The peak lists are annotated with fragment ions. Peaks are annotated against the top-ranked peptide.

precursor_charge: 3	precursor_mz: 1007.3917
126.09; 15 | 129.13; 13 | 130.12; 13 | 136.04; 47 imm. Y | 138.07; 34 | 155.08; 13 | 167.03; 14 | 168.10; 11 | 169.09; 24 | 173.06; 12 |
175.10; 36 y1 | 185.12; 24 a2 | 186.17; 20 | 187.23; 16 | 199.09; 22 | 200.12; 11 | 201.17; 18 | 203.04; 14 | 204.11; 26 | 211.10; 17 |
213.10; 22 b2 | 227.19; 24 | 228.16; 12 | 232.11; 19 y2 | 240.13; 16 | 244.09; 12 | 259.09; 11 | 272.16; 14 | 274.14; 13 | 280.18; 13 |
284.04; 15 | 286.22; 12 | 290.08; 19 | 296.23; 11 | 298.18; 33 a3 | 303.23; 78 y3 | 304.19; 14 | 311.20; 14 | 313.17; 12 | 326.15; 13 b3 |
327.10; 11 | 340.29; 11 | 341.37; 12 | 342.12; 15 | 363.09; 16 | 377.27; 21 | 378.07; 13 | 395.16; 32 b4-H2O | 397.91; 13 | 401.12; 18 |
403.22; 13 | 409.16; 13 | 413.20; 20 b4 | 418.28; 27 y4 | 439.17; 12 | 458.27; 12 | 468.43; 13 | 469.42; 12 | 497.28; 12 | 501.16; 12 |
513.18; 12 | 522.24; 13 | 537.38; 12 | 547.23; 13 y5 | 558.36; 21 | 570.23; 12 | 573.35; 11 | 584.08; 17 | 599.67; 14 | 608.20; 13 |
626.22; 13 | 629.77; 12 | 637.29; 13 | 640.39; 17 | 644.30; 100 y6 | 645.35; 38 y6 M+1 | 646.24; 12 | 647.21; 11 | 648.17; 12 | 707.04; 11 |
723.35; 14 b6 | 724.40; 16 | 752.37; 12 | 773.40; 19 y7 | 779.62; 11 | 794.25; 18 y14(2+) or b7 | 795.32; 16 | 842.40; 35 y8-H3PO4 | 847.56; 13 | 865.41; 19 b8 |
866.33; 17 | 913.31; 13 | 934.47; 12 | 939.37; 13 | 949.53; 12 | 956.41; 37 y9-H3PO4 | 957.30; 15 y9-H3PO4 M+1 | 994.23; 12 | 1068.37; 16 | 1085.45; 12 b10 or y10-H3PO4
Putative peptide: DPLSYFAAYGSSSSDSSDENS[Phospho]EPEDAGR (probable, 90%)
Modified residues: phosphorylation on S21; Mass error: +0.5 ppm; Intensity explained: 37%; Cleavages seen: 12 of 27; Protein: UPF0690 protein C1orf52 homolog (Q9CWU4); Protein positions: 7-34; Neutral mass: 3019.153 Da; Order not fixed by the main ion series: D1-P2, Y5-F6, Y9-S21

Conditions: The biological material was derived from Mus musculus. Mass spectrometer used: Orbitrap Fusion Lumos. MS2 resolution: low (0.5 m/z tolerance).